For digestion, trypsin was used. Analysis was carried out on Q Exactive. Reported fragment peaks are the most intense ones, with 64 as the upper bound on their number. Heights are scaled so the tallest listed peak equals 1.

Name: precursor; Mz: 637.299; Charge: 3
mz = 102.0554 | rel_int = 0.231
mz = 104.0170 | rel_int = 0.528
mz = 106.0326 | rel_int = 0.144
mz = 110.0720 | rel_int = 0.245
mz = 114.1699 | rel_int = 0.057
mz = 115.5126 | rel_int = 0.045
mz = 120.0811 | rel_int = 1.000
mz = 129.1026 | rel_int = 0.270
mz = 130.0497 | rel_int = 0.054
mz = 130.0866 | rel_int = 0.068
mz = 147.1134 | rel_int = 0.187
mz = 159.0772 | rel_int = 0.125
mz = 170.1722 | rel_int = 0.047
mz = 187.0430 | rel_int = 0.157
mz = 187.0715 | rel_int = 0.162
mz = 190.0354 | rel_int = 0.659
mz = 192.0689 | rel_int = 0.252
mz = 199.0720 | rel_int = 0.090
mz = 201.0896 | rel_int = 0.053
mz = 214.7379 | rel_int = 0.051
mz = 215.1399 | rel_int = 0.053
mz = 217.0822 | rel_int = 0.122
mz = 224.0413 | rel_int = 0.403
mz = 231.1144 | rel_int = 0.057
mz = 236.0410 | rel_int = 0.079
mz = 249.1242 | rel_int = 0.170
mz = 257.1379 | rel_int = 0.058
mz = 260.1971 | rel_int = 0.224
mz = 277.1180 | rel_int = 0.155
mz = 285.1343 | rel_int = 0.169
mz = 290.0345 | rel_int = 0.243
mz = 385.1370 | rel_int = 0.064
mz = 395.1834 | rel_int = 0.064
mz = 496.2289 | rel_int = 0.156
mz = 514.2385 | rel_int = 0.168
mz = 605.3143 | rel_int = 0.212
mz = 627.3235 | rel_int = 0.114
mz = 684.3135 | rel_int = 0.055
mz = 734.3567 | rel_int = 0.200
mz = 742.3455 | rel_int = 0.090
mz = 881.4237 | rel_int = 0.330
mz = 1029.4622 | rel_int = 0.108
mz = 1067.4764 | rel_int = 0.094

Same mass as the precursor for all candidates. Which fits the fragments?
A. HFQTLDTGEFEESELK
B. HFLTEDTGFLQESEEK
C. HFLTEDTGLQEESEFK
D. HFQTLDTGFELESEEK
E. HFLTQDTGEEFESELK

A fits best. Matching the b and y ions to the spectrum gives 11 for A, 2 for B, 2 for C, 7 for D and 9 for E.

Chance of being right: 0.99
Peaks accounted for: 120.0811 = imm F, 881.4237 = y7+, 129.1026 = y1-H2O+, 110.0720 = imm H, 102.0554 = imm E, 260.1971 = y2+, 605.3143 = y5+, 734.3567 = y6+, 147.1134 = y1+, 249.1242 = internal EF-CO, 285.1343 = b2+, 514.2385 = b4+, 187.0715 = internal GE, 496.2289 = b4-H2O+, 277.1180 = internal EF, 159.0772 = internal TG, 217.0822 = internal DT, 627.3235 = b5+, 1029.4622 = b9+, 1067.4764 = y9+, 199.0720 = internal DT-H2O, 742.3455 = b6+, 130.0866 = y1-NH3+, 395.1834 = b3-H2O+, 257.1379 = a2+, 215.1399 = internal TL